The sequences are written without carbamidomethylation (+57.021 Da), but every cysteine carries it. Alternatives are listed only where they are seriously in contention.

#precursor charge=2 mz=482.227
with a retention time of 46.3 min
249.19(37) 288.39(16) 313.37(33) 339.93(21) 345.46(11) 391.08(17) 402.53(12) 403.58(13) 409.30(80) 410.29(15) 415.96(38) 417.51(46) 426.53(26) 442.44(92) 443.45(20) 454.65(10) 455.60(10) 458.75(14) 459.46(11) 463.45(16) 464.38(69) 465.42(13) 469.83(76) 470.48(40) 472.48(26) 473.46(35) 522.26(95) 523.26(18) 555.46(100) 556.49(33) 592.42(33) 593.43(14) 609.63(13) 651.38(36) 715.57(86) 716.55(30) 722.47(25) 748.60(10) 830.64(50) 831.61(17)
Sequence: KIAELCDD [0.99]
PTMs: only the fixed ones
Elemental formula: C39H66N10O16S
Intensity explained: 62%
Bonds covered: 6 of 7
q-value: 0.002
Protein: Vinculin (VCL, P18206)
Neutral mass: 962.439 Da
Specificity: one end was not made by the enzyme
Order taken from the database: K1-I2
Peak annotations: 555.46: b5 | 522.26: y4 | 442.44: b4 | 715.57: b6 | 409.30: y3 | 830.64: b7 | 415.96: b7(2+) | 249.19: y2 | 651.38: y5 | 473.46: parent-H2O(2+) | 556.49: b5 isotope | 313.37: b3 | 716.55: b6 isotope | 722.47: y6 | 443.45: b4 isotope | 523.26: y4 isotope | 831.61: b7 isotope | 410.29: y3 isotope

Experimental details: The sample derives from Homo sapiens. Recorded for this sample: material: carotid atherosclerotic plaque tissue; clinical group: carotid atherosclerosis; method: SDS-PAGE in-gel tryptic digest, label-free LC-MS/MS; fraction: gel band 4. Enzyme: trypsin. Acquired with CID fragmentation. Low-resolution MS/MS; allow 0.5 m/z on fragment masses.